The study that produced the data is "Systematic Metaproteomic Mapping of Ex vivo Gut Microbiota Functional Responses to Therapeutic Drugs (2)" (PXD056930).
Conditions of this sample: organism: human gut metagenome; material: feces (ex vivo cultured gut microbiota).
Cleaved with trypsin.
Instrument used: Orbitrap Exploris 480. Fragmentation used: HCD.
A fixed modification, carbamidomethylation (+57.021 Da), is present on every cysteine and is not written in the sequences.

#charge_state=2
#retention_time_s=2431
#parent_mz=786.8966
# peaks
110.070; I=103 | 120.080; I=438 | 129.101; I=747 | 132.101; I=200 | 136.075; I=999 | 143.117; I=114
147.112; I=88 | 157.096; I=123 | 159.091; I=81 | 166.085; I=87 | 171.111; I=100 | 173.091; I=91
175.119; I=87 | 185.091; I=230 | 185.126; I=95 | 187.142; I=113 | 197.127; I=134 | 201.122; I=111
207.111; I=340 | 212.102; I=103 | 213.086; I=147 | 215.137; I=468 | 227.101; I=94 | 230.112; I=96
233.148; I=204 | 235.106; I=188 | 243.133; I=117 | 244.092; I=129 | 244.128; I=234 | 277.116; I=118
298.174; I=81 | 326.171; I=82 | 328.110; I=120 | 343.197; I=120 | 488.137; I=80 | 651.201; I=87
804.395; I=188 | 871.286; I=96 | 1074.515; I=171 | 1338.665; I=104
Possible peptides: none found